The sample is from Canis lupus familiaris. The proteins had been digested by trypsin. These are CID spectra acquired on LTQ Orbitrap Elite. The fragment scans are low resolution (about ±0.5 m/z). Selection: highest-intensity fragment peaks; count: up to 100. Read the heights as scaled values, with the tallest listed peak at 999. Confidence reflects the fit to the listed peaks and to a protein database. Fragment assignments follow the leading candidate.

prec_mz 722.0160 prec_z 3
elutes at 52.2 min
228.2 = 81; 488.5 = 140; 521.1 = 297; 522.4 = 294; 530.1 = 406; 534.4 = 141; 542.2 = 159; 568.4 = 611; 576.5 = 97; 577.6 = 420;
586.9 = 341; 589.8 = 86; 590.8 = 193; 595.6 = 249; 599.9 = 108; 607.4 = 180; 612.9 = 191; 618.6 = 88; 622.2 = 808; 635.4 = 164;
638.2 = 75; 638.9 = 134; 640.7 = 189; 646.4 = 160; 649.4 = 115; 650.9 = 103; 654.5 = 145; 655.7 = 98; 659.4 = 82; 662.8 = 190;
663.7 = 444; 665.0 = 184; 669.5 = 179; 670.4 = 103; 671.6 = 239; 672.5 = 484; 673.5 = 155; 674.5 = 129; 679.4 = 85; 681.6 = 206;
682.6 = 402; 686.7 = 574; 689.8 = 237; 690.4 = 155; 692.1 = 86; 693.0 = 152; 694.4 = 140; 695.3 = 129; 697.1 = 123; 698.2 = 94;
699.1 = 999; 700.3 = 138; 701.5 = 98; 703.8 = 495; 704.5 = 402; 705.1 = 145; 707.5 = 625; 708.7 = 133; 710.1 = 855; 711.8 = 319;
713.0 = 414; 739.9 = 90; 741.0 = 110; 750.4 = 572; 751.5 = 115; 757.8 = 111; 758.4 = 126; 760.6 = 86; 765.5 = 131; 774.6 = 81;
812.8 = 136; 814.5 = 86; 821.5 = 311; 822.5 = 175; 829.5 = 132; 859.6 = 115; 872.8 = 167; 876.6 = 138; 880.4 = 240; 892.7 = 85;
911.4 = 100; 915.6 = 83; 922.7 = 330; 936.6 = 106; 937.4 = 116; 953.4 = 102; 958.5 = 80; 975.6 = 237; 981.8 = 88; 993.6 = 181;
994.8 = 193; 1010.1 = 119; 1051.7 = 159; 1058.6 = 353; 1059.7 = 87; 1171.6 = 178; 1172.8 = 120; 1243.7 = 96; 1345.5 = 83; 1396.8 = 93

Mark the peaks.
699.1 (b_14-H2O++), 622.2 (b_12++), 750.4 (y_6), 703.8 (y_13++), 672.5 (b_13++), 663.7 (b_13-H2O++), 577.6 (b_11-H2O++), 530.1 (b_10++), 1058.6 (b_10), 922.7 (y_8), 821.5 (y_7), 522.4 (y_4), 975.6 (y_9-H2O or y_18-H2O++), 993.6 (y_9), 1171.6 (b_11), 822.5 (y_7 13C), 635.4 (y_5), 876.6 (y_16++), 829.5 (b_8), 765.5 (b_15++), 758.4 (b_7), 1172.8 (b_11 13C), 751.5 (y_6 13C), 1059.7 (b_10 13C)

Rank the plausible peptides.
VPTDESEAQTLATADLDLM(ox)K
Confidence in the match: 99%

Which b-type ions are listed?
b7, b8, b10, b11, b12, b13 and b15.

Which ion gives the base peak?
m/z 699.1 = b_14-H2O++; the first 14 residues (VPTDESEAQTLATA), charge 2+ after loss of water.

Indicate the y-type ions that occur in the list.
y4, y5, y6, y7, y8, y9, y13 and y16.